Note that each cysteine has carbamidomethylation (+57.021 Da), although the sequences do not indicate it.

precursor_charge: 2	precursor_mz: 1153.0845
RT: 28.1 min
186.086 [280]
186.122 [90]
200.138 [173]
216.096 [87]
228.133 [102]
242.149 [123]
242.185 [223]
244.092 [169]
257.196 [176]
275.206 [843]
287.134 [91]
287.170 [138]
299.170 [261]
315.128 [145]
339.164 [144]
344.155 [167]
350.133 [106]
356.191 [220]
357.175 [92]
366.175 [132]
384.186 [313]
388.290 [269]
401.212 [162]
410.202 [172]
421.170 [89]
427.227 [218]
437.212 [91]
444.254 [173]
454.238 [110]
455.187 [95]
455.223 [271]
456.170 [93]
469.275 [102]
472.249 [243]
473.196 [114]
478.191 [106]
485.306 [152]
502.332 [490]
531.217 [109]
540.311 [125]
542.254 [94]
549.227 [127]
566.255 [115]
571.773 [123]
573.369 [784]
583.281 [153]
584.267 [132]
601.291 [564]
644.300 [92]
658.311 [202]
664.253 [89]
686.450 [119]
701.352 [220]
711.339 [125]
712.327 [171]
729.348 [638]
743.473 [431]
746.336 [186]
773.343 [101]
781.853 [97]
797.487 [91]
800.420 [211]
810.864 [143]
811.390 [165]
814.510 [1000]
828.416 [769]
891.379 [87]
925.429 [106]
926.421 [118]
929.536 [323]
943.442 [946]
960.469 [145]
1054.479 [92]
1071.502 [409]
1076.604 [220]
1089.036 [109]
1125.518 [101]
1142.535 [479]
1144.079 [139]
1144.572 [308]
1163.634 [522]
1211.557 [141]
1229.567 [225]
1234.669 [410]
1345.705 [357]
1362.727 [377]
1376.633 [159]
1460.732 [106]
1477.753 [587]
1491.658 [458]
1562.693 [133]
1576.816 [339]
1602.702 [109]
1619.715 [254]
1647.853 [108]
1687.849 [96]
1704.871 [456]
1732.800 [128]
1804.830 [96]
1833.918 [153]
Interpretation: KGTNAEGAVDQASFDAGIANIKK
Chance of being right: 99%
PTMs: none | Calculated mass: 2304.1710 Da | Precursor error: -7.2 ppm | Backbone bonds with an ion: 21 of 22 | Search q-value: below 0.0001 | From protein: TPR repeat-containing protein (Fjoh_0488, A5FMN9) | Species: Flavobacterium johnsoniae | Residues whose order the peaks leave open: none
Ions assigned: 275.206 y(2), 388.290 y(3), 502.332 y(4), 573.369 y(5), 686.450 y(6), 743.473 y(7), 814.510 y(8), 929.536 y(9), 1076.604 y(10), 1163.634 y(11), 1234.669 y(12), 1362.727 y(13), 1477.753 y(14), 1576.816 y(15), 1647.853 y(16), 1704.871 y(17), 1833.918 y(18), 1089.036 y(22)^2, 186.122 b(2), 287.170 b(3), 401.212 b(4), 472.249 b(5), 601.291 b(6), 658.311 b(7), 729.348 b(8), 828.416 b(9), 943.442 b(10), 1071.502 b(11), 1142.535 b(12), 571.773 b(12)^2, 1229.567 b(13), 1376.633 b(14), 1491.658 b(15), 746.336 b(15)^2, 1562.693 b(16), 781.853 b(16)^2, 1619.715 b(17), 1732.800 b(18), 257.196 y(2)-H2O, 485.306 y(4)-NH3, 797.487 y(8)-NH3, 1345.705 y(13)-NH3, 1460.732 y(14)-NH3, 1687.849 y(17)-NH3, 384.186 b(4)-NH3, 454.238 b(5)-H2O, 455.223 b(5)-NH3, 583.281 b(6)-H2O, 584.267 b(6)-NH3, 711.339 b(8)-H2O, 712.327 b(8)-NH3, 811.390 b(9)-NH3, 925.429 b(10)-H2O, 926.421 b(10)-NH3, 1054.479 b(11)-NH3, 1125.518 b(12)-NH3, 1211.557 b(13)-H2O, 773.343 b(16)-NH3^2, 1602.702 b(17)-NH3, 444.254 a(5), 701.352 a(8), 800.420 a(9), 1144.079 prec-H2O^2, 1144.572 prec-NH3^2, 186.086 internal-NA, 200.138 internal-NI-CO, 216.096 internal-TN, 228.133 internal-NI, 242.149 internal-AGI, 242.185 internal-IK, 244.092 internal-DQ, 287.134 internal-TNA, 299.170 internal-IAN, 315.128 internal-NAE, 344.155 internal-GTNA, 350.133 internal-SFD, 356.191 internal-GIAN, 357.175 internal-EGAV, 421.170 internal-ASFD

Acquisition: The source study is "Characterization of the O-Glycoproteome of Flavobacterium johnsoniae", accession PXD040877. Species of origin: Flavobacterium johnsoniae UW101. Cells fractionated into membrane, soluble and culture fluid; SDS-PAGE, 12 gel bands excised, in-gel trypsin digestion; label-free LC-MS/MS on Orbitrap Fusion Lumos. Sample conditions: strain: UW101; material: soluble fraction; extract: SDS-PAGE gel bands, trypsin digest. The protease here was trypsin. Spectra from Orbitrap Fusion Lumos.